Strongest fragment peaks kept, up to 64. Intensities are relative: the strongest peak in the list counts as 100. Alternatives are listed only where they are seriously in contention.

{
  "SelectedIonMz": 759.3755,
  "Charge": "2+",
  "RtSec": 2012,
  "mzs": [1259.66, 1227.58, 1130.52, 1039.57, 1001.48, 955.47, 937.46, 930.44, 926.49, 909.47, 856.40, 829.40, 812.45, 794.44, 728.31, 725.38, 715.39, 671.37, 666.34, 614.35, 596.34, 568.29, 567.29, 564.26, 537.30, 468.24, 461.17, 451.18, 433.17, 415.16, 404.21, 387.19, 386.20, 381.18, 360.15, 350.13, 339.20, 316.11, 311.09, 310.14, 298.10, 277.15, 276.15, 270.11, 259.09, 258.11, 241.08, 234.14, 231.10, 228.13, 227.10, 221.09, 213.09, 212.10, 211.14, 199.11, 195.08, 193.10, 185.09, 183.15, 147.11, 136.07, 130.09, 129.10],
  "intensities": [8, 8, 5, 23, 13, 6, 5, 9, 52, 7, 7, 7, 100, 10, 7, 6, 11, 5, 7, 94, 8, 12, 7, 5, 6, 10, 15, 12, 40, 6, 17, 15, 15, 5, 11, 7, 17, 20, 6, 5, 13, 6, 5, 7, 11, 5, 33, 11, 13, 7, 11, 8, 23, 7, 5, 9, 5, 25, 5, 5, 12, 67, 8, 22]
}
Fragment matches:
y1	147.11
y2	276.15
y3	404.21
y5	614.35
y6	715.39
y7	812.45
y8	926.49
y9	1039.57
y11	1259.66
b2	259.09
b3	316.11
y1-H2O	129.10
y1-NH3	130.09
y3-H2O	386.20
y3-NH3	387.19
y5-H2O	596.34
y7-H2O	794.44
y8-NH3	909.47
b2-H2O	241.08
b3-H2O	298.10
b4-H2O	461.17
a2	231.10
PI-CO internal	183.15
GY-CO internal	193.10
PT internal	199.11
PI internal	211.14
NP internal	212.10
GY internal	221.09
LN internal	228.13
QE internal	258.11
YL internal	277.15
PIQ internal	339.20
EGY internal	350.13
PIQE internal	468.24
PTPIQ internal	537.30
PTPIQE internal	666.34
immonium Y	136.07
Match: EEGYLNPTPIQEK (99%)
Modifications: none
Calculated monoisotopic mass: 1516.7409 Da
Mass error: -3.0 ppm
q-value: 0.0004
Protein match: DEAD-box ATP-dependent RNA helicase RhpA (Fjoh_4573, A5FB52)
Cleavage: one end was not made by the enzyme
Order not fixed by the main ion series: P9-I10

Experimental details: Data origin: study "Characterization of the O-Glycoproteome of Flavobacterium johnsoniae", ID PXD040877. The sample was sourced from Flavobacterium johnsoniae UW101. Sample details: strain: UW101; extract: SDS-PAGE gel bands, trypsin digest. Digestion: trypsin. Acquired on Orbitrap Fusion Lumos.